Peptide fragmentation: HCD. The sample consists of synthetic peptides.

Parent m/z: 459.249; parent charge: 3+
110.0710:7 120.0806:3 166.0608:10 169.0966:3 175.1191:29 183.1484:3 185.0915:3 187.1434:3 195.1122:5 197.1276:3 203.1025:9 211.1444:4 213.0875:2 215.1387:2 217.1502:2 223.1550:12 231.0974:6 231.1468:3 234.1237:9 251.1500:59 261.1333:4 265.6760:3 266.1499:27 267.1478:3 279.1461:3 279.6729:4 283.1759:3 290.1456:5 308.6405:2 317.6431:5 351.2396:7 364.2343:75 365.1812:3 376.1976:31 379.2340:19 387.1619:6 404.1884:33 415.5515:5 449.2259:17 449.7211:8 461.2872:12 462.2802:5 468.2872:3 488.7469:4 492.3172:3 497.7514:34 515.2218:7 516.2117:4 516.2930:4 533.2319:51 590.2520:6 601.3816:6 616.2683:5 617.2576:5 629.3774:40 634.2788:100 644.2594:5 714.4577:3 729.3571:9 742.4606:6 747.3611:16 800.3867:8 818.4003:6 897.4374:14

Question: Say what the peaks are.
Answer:
175.1191 → y1
290.1456 → y2
404.1884 → y3
533.2319 → y4
634.2788 → y5
317.6431 → y5^2
747.3611 → y6
818.4003 → y7
251.1500 → b2
364.2343 → b3
461.2872 → b4
231.1468 → b4^2
279.6729 → b5^2
629.3774 → b6
742.4606 → b7
387.1619 → y3-NH3
515.2218 → y4-H2O
616.2683 → y5-H2O
617.2576 → y5-NH3
308.6405 → y5-H2O^2
729.3571 → y6-H2O
365.1812 → y6-H2O^2
800.3867 → y7-H2O
897.4374 → y8-H2O
449.2259 → y8-H2O^2
449.7211 → y8-NH3^2
497.7514 → y9-H2O^2
223.1550 → a2
601.3816 → a6
169.0966 → int(PA)
183.1484 → int(IP-CO)
187.1434 → int(LT-CO)
195.1122 → int(PP)
197.1276 → int(LT-H2O)
203.1025 → int(TE-CO)
211.1444 → int(IP)
213.0875 → int(TE-H2O)
215.1387 → int(LT)
231.0974 → int(TE)
266.1499 → int(PPA)
379.2340 → int(IPPA)
110.0710 → imm H

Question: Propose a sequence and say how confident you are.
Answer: LHIPPALTENDR (firm, 99%)

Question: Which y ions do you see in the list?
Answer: y1, y2, y3, y4, y5, y6 and y7.

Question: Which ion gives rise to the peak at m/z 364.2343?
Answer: Ion b3 is the peak at m/z 364.2343: the first 3 residues (LHI), charge 1+.

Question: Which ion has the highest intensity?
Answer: The ion y5 accounts for m/z 634.2788: the last 5 residues (TENDR), charge 1+.